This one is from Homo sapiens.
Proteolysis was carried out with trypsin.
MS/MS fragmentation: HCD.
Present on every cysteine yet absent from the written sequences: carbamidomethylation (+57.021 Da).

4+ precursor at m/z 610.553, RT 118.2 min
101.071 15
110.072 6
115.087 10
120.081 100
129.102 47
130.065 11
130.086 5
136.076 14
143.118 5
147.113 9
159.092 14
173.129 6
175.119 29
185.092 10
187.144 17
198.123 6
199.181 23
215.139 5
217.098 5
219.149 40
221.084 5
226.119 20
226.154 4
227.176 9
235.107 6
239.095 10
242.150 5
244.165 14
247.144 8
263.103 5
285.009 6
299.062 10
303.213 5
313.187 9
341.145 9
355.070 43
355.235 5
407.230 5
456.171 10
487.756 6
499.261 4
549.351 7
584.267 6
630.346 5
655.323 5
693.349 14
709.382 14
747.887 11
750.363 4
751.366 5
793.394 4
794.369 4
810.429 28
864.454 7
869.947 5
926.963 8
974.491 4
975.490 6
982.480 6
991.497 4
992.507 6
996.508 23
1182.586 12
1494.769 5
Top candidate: VFDPQN(+0.98)DKPSKWWTCFVKR (fairly high, 90%); else VFDPQ(+0.98)NDKPSKWWTCFVKR (very low, 5%)
Monoisotopic mass: 2438.1841 Da
Intensity explained: 55%
Taxon: Homo sapiens
Residues whose order the peaks leave open: V1-F2, P4-Q5, N6-K8, P9-K11, F16-V17
Marked peaks under the best match:
101.071 15 imm Q
110.072 6 unknown
115.087 10 unknown
120.081 100 imm F
129.102 47 unknown
130.065 11 unknown
130.086 5 unknown
136.076 14 unknown
143.118 5 unknown
147.113 9 unknown
159.092 14 imm W
173.129 6 unknown
175.119 29 y1
185.092 10 int(PS)
187.144 17 unknown
198.123 6 int(PQ-CO)
199.181 23 unknown
215.139 5 unknown
217.098 5 unknown
219.149 40 a2
221.084 5 unknown
226.119 20 int(PQ)
226.154 4 int(KP)
227.176 9 unknown
235.107 6 int(FD-CO)
239.095 10 unknown
242.150 5 unknown
244.165 14 unknown
247.144 8 b2
263.103 5 int(FD)
285.009 6 unknown
299.062 10 unknown
303.213 5 y2
313.187 9 int(KPS)
341.145 9 int(DPQ)
355.070 43 unknown
355.235 5 unknown
407.230 5 unknown
456.171 10 int(DPQN(+0.98))
487.756 6 unknown
499.261 4 unknown
549.351 7 y4
584.267 6 int(PQN(+0.98)DK)
630.346 5 unknown
655.323 5 unknown
693.349 14 y16^3+
709.382 14 y5
747.887 11 y11^2+
750.363 4 unknown
751.366 5 unknown
793.394 4 unknown
794.369 4 unknown
810.429 28 y6
864.454 7 unknown
869.947 5 unknown
926.963 8 y14^2+
974.491 4 unknown
975.490 6 unknown
982.480 6 y15-NH3^2+
991.497 4 unknown
992.507 6 unknown
996.508 23 y7
1182.586 12 y8
1494.769 5 y11